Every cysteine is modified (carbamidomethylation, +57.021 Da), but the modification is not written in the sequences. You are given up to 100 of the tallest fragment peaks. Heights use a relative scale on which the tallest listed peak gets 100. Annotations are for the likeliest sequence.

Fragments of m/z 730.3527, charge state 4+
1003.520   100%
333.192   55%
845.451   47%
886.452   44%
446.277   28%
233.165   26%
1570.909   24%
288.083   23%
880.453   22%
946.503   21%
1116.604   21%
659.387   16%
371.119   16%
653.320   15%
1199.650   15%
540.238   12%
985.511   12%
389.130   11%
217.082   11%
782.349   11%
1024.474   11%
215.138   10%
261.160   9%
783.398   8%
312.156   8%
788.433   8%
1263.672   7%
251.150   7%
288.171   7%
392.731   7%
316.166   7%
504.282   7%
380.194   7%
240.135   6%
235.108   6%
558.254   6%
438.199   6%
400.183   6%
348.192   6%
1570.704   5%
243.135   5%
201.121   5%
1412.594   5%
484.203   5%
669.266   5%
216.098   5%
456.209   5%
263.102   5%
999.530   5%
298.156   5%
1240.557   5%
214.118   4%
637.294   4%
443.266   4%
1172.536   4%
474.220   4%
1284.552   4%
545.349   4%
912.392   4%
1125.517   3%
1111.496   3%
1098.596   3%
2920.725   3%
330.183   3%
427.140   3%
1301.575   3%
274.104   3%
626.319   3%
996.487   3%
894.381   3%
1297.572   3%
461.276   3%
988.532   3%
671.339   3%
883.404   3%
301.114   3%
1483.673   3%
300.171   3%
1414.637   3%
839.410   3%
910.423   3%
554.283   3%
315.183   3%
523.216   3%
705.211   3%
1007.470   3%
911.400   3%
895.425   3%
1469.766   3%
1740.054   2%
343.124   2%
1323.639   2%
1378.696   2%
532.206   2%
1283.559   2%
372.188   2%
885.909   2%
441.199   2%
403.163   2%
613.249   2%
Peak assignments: 214.118 = internal NV, 215.138 = internal TL, 216.098 = internal GTG, 217.082 = internal DT, 233.165 = internal FI-28, 235.108 = internal DF-28, 243.135 = internal LE, 251.150 = internal LH, 261.160 = internal FI, 263.102 = internal DF, 274.104 = internal GDT, 288.083 = b3, 300.171 = internal IW, 301.114 = internal GEN, 315.183 = y2-18, 316.166 = y2-17, 333.192 = y2, 371.119 = b4-18, 380.194 = internal ELH, 389.130 = b4, 400.183 = internal GENV, 403.163 = internal CEL, 427.140 = internal HCE, 441.199 = b8^2, 446.277 = y3, 484.203 = b5-18, 504.282 = internal KDFI, 532.206 = internal CELE, 545.349 = y4, 613.249 = b6-18, 659.387 = y5, 788.433 = y6, 845.451 = y7, 946.503 = y8, 985.511 = y9-18, 1003.520 = y9, 1098.596 = y10-18, 1116.604 = y10, 1263.672 = y11, 1283.559 = b11, 1378.696 = y12, 1412.594 = b12
Best hit: N[+0.9840]GDTLELHCELEKDFIGTGENVIWK (0.98)
PTMs: deamidation on N1; Formula: C128H196N32O44S; Precursor mass error: +0.4 ppm; Measured neutral mass: 2917.382 Da; Stretches of unproven order: N1-D3, L5-H8, C9-L11, W24-K25

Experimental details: The origin of the sample is Schistosoma mansoni. Cleaved with trypsin.